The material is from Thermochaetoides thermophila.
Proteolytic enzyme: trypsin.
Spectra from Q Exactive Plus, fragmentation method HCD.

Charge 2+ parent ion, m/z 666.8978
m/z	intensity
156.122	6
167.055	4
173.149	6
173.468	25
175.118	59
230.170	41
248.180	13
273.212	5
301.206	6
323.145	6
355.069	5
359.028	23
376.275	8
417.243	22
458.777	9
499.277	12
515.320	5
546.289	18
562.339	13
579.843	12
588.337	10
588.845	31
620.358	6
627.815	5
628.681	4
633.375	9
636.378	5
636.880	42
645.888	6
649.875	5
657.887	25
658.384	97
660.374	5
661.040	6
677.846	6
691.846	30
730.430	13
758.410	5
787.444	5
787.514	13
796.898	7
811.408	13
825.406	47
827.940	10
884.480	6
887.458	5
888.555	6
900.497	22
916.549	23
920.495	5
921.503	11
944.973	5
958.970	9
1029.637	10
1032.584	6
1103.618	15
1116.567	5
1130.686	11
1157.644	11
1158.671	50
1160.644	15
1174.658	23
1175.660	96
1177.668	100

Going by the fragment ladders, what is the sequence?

Precursor at m/z 666.8978 and 2+, hence neutral mass 1331.781 Da.

From a start of water plus a proton (19.018), the y ions read from the C-terminal end:
y1 175.118: +156.100 = R
y3 417.243: +242.125 = possibly E + L/I (order not shown)
y4 546.289: +129.046 = E
y6 1032.584: +486.295 = possibly E + K(+229.16) (order not shown)
MH+ minus the last y ion: 300.20 = A with the terminal +229.16

b series, read from the N-terminus, starting from a proton (1.007):
b1 301.206: +300.199 = A with the terminal +229.16
b3 787.514: +486.308 = possibly E + K(+229.16) (order not shown)
b4 916.549: +129.035 = E
b5 1029.637: +113.088 = L/I
b6 1158.671: +129.034 = E
Between the last b ion and the whole peptide (MH+ - H2O): 156.11 = R

Result: (tmt)-A<gap 486.308>ELER, incomplete where a mass is shown. L is written for L/I.

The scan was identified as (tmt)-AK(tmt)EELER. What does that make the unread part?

486.308 = K(tmt)E (calculated 486.300)
Peptide mass: 1331.781 Da (calculated).

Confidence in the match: 95%
Fragment assignments: 175.118 (y(1)), 230.170 (tag ion), 273.212 (a(1)), 301.206 (b(1)), 417.243 (y(3)), 458.777 (b(4)²⁺), 515.320 (b(5)²⁺), 546.289 (y(4)), 579.843 (b(6)²⁺), 657.887 (precursor-H2O²⁺), 658.384 (precursor-NH3²⁺), 787.514 (b(3)), 888.555 (a(4)), 916.549 (b(4)), 1029.637 (b(5)), 1032.584 (y(6)), 1130.686 (a(6)), 1158.671 (b(6))